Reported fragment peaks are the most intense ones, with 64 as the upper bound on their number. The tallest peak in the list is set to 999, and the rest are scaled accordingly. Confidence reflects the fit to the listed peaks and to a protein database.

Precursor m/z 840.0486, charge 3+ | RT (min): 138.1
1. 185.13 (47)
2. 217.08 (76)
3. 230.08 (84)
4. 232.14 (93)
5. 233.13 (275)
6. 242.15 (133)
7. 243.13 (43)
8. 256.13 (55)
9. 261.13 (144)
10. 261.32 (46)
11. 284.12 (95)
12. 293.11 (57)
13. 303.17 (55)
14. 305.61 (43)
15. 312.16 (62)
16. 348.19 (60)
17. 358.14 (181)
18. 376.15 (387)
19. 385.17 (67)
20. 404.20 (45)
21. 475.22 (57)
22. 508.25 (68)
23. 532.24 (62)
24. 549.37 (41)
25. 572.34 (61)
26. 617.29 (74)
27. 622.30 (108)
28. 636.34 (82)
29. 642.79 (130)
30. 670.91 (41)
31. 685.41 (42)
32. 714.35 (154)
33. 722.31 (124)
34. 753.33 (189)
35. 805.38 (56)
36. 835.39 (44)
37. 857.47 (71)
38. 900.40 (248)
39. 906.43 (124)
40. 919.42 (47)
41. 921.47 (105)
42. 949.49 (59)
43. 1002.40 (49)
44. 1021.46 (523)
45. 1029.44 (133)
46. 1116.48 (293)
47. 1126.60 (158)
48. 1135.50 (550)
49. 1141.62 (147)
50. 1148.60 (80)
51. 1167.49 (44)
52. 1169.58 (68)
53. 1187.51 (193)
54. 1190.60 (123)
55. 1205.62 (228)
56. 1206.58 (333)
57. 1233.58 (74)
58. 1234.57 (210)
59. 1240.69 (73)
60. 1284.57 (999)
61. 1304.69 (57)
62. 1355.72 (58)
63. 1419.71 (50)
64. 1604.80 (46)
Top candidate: SEGRYELADNVPASEFMNFEGR
Match confidence: very high, 99%
Elemental formula: C108H160N30O38S; Monoisotopic mass: 2517.1231 Da; Explained intensity: 56%; Backbone bonds with an ion: 15 of 21; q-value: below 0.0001; Measured neutral mass: 2517.124 Da
Peak assignments: y_2 (232.14), y_4 (508.25), y_5 (622.30), y_6 (753.33), y_7 (900.40), y_8 (1029.44), y_9 (1116.48), y_10 (1187.51), y_11 (1284.57), y_11²⁺ (642.79), b_2 (217.08), b_6 (722.31), b_7 (835.39), b_8 (906.43), b_9 (1021.46), b_10 (1135.50), b_11 (1234.57), a_11 (1206.58), int(LA) (185.13), int(DN) (230.08), int(EL) (243.13), int(PAS) (256.13), int(YE) (293.11), int(PASE) (385.17)
Further peaks fit a co-eluting peptide: M(+15.99)IDVGGGIGDISAAM(+15.99)LK/2 at m/z 840.42, with b_2 (261.13), b_3 (376.15), b_4 (475.22), b_5 (532.24), y_6 (636.34), y_9 (921.47), y_12 (1148.60), y_13 (1205.62), y_14 (1304.69), y_15 (1419.71)

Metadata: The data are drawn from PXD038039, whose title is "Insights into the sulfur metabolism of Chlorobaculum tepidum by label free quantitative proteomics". In terms of species, the sample is from Chlorobaculum tepidum TLS. Experimental condition: material: whole cell lysate; time: 40 hours post incubation. Proteolysis was carried out with trypsin. Peptide fragmentation: HCD.